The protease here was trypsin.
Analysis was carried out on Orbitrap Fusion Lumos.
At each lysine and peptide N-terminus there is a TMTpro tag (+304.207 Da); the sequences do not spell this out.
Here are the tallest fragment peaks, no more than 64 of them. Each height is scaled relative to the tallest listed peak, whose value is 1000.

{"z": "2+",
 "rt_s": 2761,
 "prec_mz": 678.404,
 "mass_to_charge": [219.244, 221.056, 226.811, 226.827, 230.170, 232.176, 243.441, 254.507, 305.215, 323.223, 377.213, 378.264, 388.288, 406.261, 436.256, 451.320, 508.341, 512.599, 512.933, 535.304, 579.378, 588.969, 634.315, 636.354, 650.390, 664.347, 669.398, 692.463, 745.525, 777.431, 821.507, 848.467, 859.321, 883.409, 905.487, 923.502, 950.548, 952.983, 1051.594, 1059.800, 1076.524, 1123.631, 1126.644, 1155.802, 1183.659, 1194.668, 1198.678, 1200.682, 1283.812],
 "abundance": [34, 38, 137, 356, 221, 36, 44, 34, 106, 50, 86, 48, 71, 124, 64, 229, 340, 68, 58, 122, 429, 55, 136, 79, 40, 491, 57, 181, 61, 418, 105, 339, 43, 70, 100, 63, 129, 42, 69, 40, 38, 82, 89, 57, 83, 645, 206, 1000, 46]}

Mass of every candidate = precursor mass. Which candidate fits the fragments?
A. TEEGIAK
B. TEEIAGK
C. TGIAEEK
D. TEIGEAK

Choose B, TEEIAGK. The b and y ions that match come to 8 for A, 12 for B, 4 for C and 6 for D.

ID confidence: 99%
Identified fragments: y1 451.320, y2 508.341, y3 579.378, y4 692.463, y5 821.507, y6 950.548, b1 406.261, b2 535.304, b3 664.347, b4 777.431, b5 848.467, b6 905.487, a1 378.264, a3 636.354, prec-H2O^2 669.398, intact tag 305.215